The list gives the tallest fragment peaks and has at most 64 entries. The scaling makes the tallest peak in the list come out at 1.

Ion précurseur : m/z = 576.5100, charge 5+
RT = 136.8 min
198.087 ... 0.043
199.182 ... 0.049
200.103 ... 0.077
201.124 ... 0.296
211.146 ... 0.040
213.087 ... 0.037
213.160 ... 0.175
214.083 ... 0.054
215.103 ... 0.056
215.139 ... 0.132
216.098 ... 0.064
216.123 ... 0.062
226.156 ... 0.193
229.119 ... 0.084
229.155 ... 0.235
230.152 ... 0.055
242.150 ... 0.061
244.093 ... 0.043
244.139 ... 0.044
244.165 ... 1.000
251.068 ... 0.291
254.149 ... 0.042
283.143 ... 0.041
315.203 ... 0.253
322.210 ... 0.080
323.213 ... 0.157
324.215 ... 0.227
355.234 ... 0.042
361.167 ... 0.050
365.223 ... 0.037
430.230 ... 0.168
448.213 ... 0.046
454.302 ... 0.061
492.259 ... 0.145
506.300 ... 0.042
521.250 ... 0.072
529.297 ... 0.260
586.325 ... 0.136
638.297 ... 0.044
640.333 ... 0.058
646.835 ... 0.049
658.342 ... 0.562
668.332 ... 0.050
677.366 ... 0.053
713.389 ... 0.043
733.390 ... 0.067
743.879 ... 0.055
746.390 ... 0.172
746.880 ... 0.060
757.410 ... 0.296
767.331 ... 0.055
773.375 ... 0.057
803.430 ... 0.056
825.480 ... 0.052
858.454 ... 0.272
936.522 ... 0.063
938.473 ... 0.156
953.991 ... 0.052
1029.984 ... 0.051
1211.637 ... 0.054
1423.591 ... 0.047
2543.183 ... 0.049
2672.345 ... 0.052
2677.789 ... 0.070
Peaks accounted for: 244.165: y2, 315.203: y3, 430.230: y4, 529.297: y5, 658.342: y6, 757.410: y7, 858.454: y8, 638.297: b5, 767.331: b6, 646.835: b11^2, 746.390: b13^2, 953.991: b18^2, 226.156: y2-18, 640.333: y6-18, 200.103: internal QA, 201.124: internal TV, 215.103: internal VD, 215.139: internal LT, 229.119: internal EV, 242.150: internal LQ
Candidate: KNHEEEVKGLQAQIASSGLTVEVDAPK as its M+1 isotope
P(correct): 90%
Modified residues: none
Share of listed intensity explained: 55%
Protein match: Keratin, type I cytoskeletal 18 (KRT18, P05783)
Location: 215-241
Neutral mass: 2877.514 Da (M+1 peak)

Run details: The sample is from Homo sapiens. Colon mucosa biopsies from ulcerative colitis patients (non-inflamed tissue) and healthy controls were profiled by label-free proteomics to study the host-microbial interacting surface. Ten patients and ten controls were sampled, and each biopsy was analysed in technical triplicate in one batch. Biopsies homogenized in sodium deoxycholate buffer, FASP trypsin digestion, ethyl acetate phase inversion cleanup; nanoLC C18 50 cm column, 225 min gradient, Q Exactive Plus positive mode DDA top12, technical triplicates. Sample conditions: material: colon mucosa biopsy (sigmoid); clinical group: ulcerative colitis (non-inflamed tissue); method: nanoLC C18, Q Exactive Plus, positive DDA, label-free. Digestion enzyme: trypsin. Fragmentation by HCD.